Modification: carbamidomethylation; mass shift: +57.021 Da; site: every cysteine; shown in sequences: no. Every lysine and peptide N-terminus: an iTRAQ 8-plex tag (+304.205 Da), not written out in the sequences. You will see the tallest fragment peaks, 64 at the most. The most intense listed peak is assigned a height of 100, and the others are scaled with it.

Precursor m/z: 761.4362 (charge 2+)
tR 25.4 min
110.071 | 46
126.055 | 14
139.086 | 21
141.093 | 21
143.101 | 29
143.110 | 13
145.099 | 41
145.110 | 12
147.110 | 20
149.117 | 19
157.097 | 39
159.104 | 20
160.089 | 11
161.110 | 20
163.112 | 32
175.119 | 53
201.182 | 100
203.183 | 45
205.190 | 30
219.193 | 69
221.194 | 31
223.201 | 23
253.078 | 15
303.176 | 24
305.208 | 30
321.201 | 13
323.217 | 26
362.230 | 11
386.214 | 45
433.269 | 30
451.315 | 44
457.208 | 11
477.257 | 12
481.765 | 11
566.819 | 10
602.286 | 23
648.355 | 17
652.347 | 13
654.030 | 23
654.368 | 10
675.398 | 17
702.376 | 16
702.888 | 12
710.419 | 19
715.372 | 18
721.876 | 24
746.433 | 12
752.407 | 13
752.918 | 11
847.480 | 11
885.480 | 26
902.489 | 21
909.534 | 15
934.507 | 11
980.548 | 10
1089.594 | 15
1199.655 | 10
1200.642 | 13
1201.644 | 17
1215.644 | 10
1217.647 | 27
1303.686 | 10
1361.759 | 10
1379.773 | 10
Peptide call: QLEAMGHK
Est. probability: 0.90
Formula: C52[13C]14H112N18[15N]2O18S | Precursor error: -1.1 ppm | Share of listed intensity explained: 14% | Order taken from the database: L2-E3, M5-G6
Fragment ions:
imm(H)	110.07
b1	433.27
y1	451.32
b3	675.40
b4	746.43
parent-NH3^2	752.92
y5	847.48
b6	934.51
y7	1089.59

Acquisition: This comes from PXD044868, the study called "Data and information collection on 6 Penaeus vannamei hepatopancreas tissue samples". The biological source of the sample is Penaeus vannamei. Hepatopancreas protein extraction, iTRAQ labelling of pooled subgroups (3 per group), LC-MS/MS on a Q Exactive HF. Sample conditions: material: hepatopancreas; treatment: white spot syndrome virus infection; time: 12 h post infection. Digestion enzyme: trypsin. These spectra were measured on Q Exactive HF.